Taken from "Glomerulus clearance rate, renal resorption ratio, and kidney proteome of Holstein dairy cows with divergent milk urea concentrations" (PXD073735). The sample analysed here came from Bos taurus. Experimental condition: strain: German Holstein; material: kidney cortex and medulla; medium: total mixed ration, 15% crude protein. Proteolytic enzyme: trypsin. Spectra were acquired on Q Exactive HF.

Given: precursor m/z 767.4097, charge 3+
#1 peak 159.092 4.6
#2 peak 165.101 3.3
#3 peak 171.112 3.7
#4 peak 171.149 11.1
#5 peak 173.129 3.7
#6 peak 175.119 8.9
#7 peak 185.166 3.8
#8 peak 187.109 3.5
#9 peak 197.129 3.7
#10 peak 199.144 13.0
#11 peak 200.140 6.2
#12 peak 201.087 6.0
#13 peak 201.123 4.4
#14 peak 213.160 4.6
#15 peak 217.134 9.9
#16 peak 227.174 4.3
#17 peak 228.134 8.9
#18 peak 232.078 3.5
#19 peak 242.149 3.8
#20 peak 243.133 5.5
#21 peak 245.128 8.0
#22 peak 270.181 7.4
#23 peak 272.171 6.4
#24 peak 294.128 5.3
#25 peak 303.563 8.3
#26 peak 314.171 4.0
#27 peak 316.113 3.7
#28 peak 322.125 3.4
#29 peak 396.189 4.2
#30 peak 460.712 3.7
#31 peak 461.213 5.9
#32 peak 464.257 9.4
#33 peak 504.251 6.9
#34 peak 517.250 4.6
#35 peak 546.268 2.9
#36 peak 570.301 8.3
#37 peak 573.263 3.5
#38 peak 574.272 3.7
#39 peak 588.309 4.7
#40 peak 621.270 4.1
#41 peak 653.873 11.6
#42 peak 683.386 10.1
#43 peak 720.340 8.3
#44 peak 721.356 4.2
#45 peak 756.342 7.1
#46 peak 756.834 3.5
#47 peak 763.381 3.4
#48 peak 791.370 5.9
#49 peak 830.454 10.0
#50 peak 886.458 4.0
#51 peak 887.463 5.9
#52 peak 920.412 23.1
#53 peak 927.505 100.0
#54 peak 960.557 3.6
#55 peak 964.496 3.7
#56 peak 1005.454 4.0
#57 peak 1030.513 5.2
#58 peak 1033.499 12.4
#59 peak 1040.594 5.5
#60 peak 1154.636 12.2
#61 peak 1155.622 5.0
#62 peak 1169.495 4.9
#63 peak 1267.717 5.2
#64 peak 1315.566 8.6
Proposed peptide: FC(pam)GELVAELLNIPFIFTFR (confidence 99%)
Mods: propionamide on C2; Calculated mass: 2299.2075 Da; Precursor mass error: -0.1 ppm; Share of listed intensity explained: 62%; Backbone bonds with an ion: 13 of 18; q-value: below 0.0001; Protein: UDP-glucuronosyltransferase (MGC152010, A0A3Q1NB06); Residues: 155-173; Species: Bos taurus; Observed mass: 2299.207 Da; Order not shown by the fragments: F1-C2, G3-L5, F16-F18
Marked peaks:
ion	m/z
y1	175.119
y4	570.301
y5	683.386
y6	830.454
y7	927.505
y7^2	464.257
y8	1040.594
y9	1154.636
y10	1267.717
b2	322.125
b5	621.270
b6	720.340
b7	791.370
b8	920.412
b9	1033.499
a2	294.128
a7	763.381
internal-VA	171.112
internal-LV-CO	185.166
internal-LN-CO	200.140
internal-AE	201.087
internal-LV	213.160
internal-PF-CO	217.134
internal-LL	227.174
internal-LN	228.134
internal-EL	243.133
internal-PF	245.128
internal-AEL	314.171
internal-FTF	396.189